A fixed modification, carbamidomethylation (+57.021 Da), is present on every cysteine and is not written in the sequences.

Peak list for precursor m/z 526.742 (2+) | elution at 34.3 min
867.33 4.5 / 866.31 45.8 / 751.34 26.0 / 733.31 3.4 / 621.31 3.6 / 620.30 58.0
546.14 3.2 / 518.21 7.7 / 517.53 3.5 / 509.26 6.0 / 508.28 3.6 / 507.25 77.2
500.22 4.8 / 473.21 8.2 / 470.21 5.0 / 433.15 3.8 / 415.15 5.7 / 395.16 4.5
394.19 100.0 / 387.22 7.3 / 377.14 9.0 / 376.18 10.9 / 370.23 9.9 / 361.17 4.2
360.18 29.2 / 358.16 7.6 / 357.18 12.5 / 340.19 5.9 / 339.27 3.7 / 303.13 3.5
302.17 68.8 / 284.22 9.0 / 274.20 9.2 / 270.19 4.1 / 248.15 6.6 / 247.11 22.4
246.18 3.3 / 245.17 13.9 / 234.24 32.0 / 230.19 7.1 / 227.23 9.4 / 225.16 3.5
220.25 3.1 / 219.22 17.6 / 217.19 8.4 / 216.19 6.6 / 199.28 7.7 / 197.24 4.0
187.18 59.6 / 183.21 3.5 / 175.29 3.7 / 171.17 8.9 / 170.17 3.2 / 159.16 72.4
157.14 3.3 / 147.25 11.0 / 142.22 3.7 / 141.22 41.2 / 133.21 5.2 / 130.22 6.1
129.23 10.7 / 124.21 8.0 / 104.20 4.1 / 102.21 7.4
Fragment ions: y1 +K (147.25); y2 +S (234.24); y3 +C (394.19); y4 +I (507.25); y5 +L (620.30); y6 +M (751.34); y7 +D (866.31); b2 +GE (187.18); b3 +D (302.17); b4 +M (433.15); b5 +L (546.14); y1-H2O (129.23); y2-H2O (216.19); y2-NH3 (217.19); y4-H2O^2 (245.17); y6-H2O (733.31); b3-H2O (284.22); b4-H2O (415.15); a2 (159.16); a3 (274.20); y3-H2O or y6^2 (376.18); imm M (104.20); y3 isotope (395.16); y4 isotope (508.28); y5 isotope (621.31); y7 isotope (867.33)
First choice: GEDMLICSK, very strong
Formula: C42H73N11O16S2; Calculated monoisotopic mass: 1051.4678 Da; Explained intensity: 68%; Order taken from the database: G1-E2

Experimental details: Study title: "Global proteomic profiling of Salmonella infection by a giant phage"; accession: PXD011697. Sample species: Salmonella phage SPN3US. Sample details: material: cells; medium: M9CA medium with glucose. Digestion: trypsin. Source instrument: Orbitrap Fusion Lumos. Low-resolution MS/MS; allow 0.5 m/z on fragment masses.